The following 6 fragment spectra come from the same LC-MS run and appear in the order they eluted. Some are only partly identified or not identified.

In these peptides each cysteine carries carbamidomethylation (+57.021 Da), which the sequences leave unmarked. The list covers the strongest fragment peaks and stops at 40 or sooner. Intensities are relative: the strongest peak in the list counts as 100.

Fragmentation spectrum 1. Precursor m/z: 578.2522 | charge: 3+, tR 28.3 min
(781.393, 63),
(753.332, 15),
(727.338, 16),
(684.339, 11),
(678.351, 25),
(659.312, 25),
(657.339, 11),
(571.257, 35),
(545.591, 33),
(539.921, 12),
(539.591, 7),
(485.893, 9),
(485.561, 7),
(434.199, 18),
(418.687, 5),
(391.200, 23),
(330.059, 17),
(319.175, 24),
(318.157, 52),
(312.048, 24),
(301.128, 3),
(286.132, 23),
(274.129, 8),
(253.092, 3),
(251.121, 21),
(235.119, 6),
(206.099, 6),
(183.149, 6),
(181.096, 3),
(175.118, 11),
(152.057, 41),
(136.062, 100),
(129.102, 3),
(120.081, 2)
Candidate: T(+79.97)PHYGSQTPLHDGSR
How sure: 98%
Bonds covered: 8 of 14
Protein: Transcription elongation factor SPT5 (SUPT5H, O00267)
Residues the ladder does not order: T1-P2, Y4-T8, G13-S14
Interpreted peaks: 175.118 y1; 181.096 b2-H3PO4; 235.119 internal PH; 253.092 internal HD; 286.132 y5++; 301.128 internal HY; 318.157 b3-H3PO4; 319.175 y3; 391.200 y7++; 434.199 y4; 485.561 y13+++; 485.893 y13+++ 13C; 545.591 parent-H3PO4+++; 571.257 y5; 659.312 y12++; 684.339 y6; 753.332 b7-H3PO4; 781.393 y7

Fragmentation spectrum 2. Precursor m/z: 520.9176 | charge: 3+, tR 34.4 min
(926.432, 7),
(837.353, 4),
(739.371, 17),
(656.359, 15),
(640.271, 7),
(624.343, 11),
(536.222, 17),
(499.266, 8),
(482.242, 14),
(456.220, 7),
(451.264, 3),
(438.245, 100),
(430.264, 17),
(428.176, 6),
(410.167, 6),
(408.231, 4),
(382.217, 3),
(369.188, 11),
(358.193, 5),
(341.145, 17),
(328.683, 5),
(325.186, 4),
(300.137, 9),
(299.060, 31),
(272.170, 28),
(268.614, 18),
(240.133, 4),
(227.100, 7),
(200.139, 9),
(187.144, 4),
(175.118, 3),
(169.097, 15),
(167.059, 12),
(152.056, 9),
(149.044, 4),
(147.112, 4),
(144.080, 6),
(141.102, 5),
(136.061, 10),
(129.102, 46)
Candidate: AKPAMPQDSVPS(+79.97)PR
How sure: 90%
Bonds covered: 7 of 13
Residues the ladder does not order: A1-K2, P3-M5, P6-Q7, D8-S9, P11-S12
Interpreted peaks: 141.102 internal PA-CO; 169.097 internal PA; 175.118 y1; 200.139 b2; 268.614 y4++; 272.170 y2; 300.137 internal PAM; 341.145 internal PQD; 410.167 y7-H2O++; 428.176 internal PQDS; 438.245 y4-H3PO4; 482.242 b5-NH3; 499.266 b5; 536.222 y4; 624.343 y6-H3PO4; 640.271 internal PAMPQD; 739.371 y7-H3PO4; 837.353 y7; 926.432 b9

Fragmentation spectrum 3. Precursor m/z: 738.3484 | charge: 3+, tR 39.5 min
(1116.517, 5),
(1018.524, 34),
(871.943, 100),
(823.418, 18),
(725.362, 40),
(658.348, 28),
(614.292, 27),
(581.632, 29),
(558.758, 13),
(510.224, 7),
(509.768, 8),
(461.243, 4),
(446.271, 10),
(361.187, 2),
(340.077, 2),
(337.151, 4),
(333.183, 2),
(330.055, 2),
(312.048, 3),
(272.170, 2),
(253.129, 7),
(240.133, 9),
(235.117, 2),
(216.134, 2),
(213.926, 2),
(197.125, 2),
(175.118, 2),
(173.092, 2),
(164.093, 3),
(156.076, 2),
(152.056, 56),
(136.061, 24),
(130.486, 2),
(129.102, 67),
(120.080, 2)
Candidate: DEKPPLCEKPPPS(+79.97)PDITGR
How sure: 90%
Bonds covered: 6 of 18
Protein: Centrosomal protein of 89 kDa (CEP89, Q96ST8)
Residues the ladder does not order: D1-K9, P11-S13, P14-D15, T17-G18
Interpreted peaks: 175.118 y1; 333.183 y3; 446.271 y4; 461.243 y9-H3PO4++; 509.768 y10-H3PO4++; 510.224 y9++; 558.758 y10++; 614.292 y11-NH3++; 658.348 y6; 725.362 internal PPLCEK; 823.418 y15-H3PO4++; 871.943 y16-H3PO4++; 1018.524 y10-H3PO4; 1116.517 y10

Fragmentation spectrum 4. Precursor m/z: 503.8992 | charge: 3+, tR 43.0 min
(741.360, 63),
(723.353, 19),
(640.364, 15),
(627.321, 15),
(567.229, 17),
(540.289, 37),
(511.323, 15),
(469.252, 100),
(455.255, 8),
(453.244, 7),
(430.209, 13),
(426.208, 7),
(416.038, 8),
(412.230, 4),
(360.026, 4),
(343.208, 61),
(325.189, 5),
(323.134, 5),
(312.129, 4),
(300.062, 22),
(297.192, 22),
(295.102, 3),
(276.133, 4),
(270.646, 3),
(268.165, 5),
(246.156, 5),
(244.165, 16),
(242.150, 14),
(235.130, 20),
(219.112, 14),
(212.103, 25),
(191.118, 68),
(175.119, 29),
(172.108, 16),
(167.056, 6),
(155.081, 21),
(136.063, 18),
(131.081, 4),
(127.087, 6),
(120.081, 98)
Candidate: AFGPGLQGGSAGS(+79.97)PAR
How sure: 99%
Bonds covered: 7 of 15
Protein: Filamin-A (FLNA, P21333)
Residues the ladder does not order: A1-F2, P4-G5, L6-A11, G12-S13
Interpreted peaks: 120.081 imm F; 127.087 internal GP-CO; 155.081 internal GP; 172.108 y3++; 175.119 y1; 191.118 a2; 212.103 internal GPG; 219.112 b2; 235.130 y5-H3PO4++; 242.150 internal LQ; 246.156 y2; 268.165 internal PGL; 270.646 y6-H3PO4++; 276.133 b3; 325.189 internal GPGL; 343.208 y3; 412.230 y4-H3PO4; 430.209 b5; 453.244 internal PGLQG; 469.252 y5-H3PO4; 540.289 y6-H3PO4; 567.229 y5; 627.321 y7-H3PO4; 741.360 y9-H3PO4

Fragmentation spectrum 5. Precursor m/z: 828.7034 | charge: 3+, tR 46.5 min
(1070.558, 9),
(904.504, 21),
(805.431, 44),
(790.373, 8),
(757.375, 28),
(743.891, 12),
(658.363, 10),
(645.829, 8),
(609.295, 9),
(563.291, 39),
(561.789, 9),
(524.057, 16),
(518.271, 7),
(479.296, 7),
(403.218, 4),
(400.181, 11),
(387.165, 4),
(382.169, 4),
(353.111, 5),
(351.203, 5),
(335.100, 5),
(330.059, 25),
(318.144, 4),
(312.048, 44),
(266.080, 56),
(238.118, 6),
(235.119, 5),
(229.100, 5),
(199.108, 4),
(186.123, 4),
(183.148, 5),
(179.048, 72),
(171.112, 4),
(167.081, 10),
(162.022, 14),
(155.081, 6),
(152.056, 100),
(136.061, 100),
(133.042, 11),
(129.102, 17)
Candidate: S(+79.97)RTESITATS(+79.97)PASMVGGKPGSFR
How sure: 25%
Also possible: SRTES(+79.97)ITATS(+79.97)PASMVGGKPGSFR (20%); SRTESIT(+79.97)ATS(+79.97)PASMVGGKPGSFR (10%); SRT(+79.97)ESITATS(+79.97)PASMVGGKPGSFR (10%); none of these (35%)
The peaks do not settle the modification site.
Interpreted peaks for the leading candidate: 387.165 internal PASM; 403.218 y8++; 518.271 y10++; 561.789 y11++; 563.291 y5; 645.829 y13++; 757.375 b7-H3PO4; 805.431 y8; 904.504 y9

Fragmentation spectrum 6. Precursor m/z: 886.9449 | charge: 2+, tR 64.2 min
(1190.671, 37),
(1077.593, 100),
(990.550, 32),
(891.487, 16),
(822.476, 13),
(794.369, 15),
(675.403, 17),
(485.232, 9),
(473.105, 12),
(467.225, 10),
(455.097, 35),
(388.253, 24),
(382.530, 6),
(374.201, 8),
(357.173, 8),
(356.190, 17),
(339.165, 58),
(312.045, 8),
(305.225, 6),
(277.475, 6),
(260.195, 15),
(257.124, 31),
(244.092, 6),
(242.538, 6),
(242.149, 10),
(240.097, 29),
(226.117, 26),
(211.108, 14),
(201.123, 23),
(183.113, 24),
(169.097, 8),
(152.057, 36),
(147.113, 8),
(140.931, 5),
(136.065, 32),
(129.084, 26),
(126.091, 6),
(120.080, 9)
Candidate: EVQQLSVS(+79.97)FSSLQIK
How sure: 95%
Bonds covered: 7 of 14
Protein: Hepatitis A virus cellular receptor 1 (HAVCR1, Q96D42)
Residues the ladder does not order: E1-Q3, L5-S8, S10-L12
Interpreted peaks: 120.080 imm F; 147.113 y1; 201.123 a2; 211.108 b2-H2O; 242.149 internal QL; 257.124 internal QQ; 260.195 y2; 339.165 b3-H2O; 356.190 internal VQQ; 357.173 b3; 388.253 y3; 467.225 b4-H2O; 485.232 b4; 675.403 y6; 822.476 y7; 891.487 y8-H3PO4; 990.550 y9-H3PO4; 1077.593 y10-H3PO4; 1190.671 y11-H3PO4

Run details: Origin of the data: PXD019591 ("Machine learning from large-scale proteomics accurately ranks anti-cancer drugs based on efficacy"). Biological source: Homo sapiens. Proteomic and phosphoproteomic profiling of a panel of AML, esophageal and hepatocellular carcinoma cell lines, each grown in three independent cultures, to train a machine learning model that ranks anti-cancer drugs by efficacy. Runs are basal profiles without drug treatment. Sample details: material: cancer cell line. Protease used: trypsin. Instrument: Q Exactive Plus.